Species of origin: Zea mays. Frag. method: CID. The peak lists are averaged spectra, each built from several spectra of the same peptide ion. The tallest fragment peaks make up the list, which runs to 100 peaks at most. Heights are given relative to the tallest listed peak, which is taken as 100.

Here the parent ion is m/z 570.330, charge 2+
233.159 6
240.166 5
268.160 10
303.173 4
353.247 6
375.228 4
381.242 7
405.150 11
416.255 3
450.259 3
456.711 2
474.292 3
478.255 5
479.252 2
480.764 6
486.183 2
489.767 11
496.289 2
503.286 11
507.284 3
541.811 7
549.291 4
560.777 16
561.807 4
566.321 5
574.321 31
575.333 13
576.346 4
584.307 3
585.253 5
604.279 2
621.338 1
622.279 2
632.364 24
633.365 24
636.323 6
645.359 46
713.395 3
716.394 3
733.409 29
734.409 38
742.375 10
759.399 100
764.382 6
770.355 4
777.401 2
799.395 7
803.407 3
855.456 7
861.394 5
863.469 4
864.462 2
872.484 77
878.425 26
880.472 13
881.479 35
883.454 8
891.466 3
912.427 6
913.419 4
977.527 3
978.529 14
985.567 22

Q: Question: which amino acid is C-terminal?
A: Arginine [R].

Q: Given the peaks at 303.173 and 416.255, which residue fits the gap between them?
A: Delta = 113.082; match: leucine or isoleucine (L/I) (residue mass 113.084).

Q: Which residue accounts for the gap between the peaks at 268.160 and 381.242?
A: gap=113.082; residue=leucine or isoleucine (L/I); residue mass=113.084

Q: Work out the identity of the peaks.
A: 759.399: y7 | 872.484: y8 | 645.359: y6 | 574.321: y5 | 985.567: y9 | 575.333: y5 M+1 | 503.286: y4 | 742.375: y7-NH3 | 268.160: b3 | 381.242: b4 | 541.811: y10(2+) | 855.456: y8-NH3 | 353.247: a4 | 240.166: a3 | 478.255: b5-NH3 | 566.321: b6 | 549.291: b6-NH3 | 561.807: precursor-NH3(2+) | 576.346: y5 M+2 | 303.173: y2 | 416.255: y3 | 479.252: b5-NH3 M+1

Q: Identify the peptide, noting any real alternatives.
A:
#1 GPILNAASLQR	0.99

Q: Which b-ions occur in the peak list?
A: b3, b4 and b6.